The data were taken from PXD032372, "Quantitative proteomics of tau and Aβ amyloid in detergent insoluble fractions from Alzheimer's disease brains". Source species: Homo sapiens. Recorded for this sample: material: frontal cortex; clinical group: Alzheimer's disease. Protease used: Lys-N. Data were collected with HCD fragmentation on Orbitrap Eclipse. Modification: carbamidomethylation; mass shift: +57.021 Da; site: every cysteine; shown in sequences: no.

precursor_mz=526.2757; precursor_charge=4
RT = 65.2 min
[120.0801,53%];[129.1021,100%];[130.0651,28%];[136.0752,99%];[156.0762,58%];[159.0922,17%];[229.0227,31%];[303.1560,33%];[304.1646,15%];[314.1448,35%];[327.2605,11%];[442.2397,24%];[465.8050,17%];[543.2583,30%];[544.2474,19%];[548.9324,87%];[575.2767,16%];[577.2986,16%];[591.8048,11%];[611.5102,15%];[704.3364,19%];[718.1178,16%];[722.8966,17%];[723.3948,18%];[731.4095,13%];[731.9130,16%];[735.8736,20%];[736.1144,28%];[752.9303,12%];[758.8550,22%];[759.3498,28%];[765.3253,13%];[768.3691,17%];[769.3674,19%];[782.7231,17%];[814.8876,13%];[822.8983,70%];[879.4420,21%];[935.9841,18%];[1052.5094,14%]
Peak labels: 136.0752 immonium Y | 548.9324 b13+++ | 822.8983 b13++ | 879.4420 b14++ | 935.9841 b15++
Match: KSEMARHLREYQDLLNV (toss-up, 60%)
Neutral mass: 2101.074 Da